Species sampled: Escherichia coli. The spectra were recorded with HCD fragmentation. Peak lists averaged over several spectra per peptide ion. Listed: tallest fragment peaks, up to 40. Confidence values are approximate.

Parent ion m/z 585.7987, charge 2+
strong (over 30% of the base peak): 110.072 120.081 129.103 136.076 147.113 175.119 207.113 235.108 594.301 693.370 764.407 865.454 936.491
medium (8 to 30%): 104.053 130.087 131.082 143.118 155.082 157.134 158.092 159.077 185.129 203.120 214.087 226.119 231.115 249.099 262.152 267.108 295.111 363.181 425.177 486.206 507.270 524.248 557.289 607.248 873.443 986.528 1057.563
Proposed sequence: AYATAVSANFR 99%
Formula: C52H79N15O16
Share of listed intensity explained: 54%
From protein: Succinate dehydrogenase flavoprotein subunit (sdhA, P0AC41)
Residues: 523-533
Residues whose order the peaks leave open: A1-Y2, A8-F10
Fragment ions: 207.113 [a2], 136.076 [immonium Y], 235.108 [b2], 594.301 [y5], 175.119 [y1], 693.370 [y6], 120.081 [immonium F], 936.491 [y9], 764.407 [y7], 865.454 [y8], 131.082 [int. SA-CO], 158.092 [y1-NH3], 507.270 [y4], 159.077 [int. SA]